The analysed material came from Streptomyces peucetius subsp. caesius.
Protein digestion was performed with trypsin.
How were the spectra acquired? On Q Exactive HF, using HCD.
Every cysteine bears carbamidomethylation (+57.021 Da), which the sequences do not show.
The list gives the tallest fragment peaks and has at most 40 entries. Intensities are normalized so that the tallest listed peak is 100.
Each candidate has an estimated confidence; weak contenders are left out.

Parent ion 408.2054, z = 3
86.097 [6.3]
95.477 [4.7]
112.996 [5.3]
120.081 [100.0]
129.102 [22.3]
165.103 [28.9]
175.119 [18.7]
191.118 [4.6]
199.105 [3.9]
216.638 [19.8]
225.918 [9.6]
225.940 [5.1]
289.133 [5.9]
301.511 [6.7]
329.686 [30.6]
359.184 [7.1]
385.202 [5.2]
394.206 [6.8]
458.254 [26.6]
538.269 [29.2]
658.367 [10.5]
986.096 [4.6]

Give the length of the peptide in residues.
A total of 9 residues.

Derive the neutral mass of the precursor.
The m/z less the proton mass (1.00728), all multiplied by 3, is 1221.594 Da.

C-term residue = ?
Arginine, symbol R.

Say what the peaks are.
175.12 → y1 +R
216.64 → y3^2+ +TR
658.37 → y5 +PE
329.69 → y5^2+
394.21 → y6^2+ +E
458.25 → y7^2+ +K
538.27 → y8^2+ +C
359.18 → y8^3+
385.20 → y6-H2O^2+
289.13 → internal-CK
120.08 → immonium F

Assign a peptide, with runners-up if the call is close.
#1 FCKEPETRR [very strong, 99%]